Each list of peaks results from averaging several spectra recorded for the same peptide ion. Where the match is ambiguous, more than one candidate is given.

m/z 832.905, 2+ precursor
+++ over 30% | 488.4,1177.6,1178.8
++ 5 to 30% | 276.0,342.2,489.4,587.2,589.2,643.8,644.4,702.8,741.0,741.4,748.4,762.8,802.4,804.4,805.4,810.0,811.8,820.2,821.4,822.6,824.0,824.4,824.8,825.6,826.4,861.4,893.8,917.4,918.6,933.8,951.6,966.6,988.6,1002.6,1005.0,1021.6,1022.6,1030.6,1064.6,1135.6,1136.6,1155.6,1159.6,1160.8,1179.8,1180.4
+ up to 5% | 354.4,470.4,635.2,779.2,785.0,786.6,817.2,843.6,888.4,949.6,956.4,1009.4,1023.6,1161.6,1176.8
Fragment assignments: y(2) +EK at 276.0, y(4) +PD at 488.4, y(5) +V at 587.2, y(6) +G at 644.4, y(7) +C[Carbamidomethyl] at 804.4, y(8) +I at 917.4, y(9) +A at 988.6, y(10) +F at 1135.6, b(3) +ILD at 342.2, b(7) at 748.4, b(8) +I at 861.4, b(9) +C[Carbamidomethyl] at 1021.6, b(11) +GV at 1177.6, y(4)-H2O at 470.4, b(8)-H2O at 843.6, b(11)-H2O at 1159.6, p-H2O^2 at 824.0, p-NH3^2 at 824.8, y(4)+i at 489.4, b(9)+i at 1022.6, y(10)+i at 1136.6
Hits:
1. ILDGMFAIC[Carbamidomethyl]GVPDEK [99%]
Chemical formula: C73H117N17O23S2; Bonds covered: 9 of 14; Order not fixed by the main ion series: I1-D3, G4-M5, P12-D13, E14-K15

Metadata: The sample derives from Danio rerio. Peptides were fragmented with CID. MS2 resolution: low (0.5 m/z tolerance).